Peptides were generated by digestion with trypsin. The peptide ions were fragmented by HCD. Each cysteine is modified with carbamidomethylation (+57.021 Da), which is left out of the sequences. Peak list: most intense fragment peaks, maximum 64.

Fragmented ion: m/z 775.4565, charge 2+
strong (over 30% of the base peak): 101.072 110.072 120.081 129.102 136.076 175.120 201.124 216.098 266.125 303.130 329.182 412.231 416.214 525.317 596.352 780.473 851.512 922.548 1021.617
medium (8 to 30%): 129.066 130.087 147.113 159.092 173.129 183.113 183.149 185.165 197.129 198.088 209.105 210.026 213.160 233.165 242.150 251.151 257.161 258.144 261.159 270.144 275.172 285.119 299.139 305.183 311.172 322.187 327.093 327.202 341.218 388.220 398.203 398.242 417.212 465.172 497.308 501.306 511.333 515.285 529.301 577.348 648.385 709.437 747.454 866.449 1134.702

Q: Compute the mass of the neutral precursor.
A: 1548.898 Da [(m/z − 1.00728) × 2].

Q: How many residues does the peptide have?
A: 15 residues.

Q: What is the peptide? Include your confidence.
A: ISSQLVAAALALHQK
P(correct): 99%
Alternative assignments: -

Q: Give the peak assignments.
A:
- 101.072: immonium Q
- 110.072: immonium H
- 129.102: y1-H2O
- 130.087: y1-NH3
- 147.113: y1
- 173.129: a2
- 183.113: b2-H2O
- 185.165: internal-LV-CO
- 198.088: internal-SQ-H2O
- 201.124: b2
- 213.160: internal-LV
- 216.098: internal-SQ
- 242.150: internal-QL
- 251.151: internal-LH
- 257.161: y2-H2O
- 258.144: y2-NH3
- 266.125: internal-HQ
- 270.144: b3-H2O
- 275.172: y2
- 285.119: internal-SSQ-H2O
- 303.130: internal-SSQ
- 311.172: internal-SQL-H2O
- 322.187: internal-ALH
- 327.202: internal-AAAL
- 329.182: internal-SQL
- 341.218: internal-QLV
- 388.220: a4
- 398.203: b4-H2O
- 412.231: y3
- 416.214: b4
- 501.306: a5
- 525.317: y4
- 529.301: b5
- 596.352: y5
- 709.437: y6
- 780.473: y7
- 851.512: y8
- 922.548: y9
- 1021.617: y10
- 1134.702: y11

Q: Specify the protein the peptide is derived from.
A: Dynein axonemal heavy chain 17 (DNAH17, Q9UFH2), residues 2624 to 2638.

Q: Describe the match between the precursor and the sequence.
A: -0.2 ppm, based on a calculated m/z of 775.4567.

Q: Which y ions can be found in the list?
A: y1, y2, y3, y4, y5, y6, y7, y8, y9, y10 and y11.

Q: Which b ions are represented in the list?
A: b2, b4 and b5.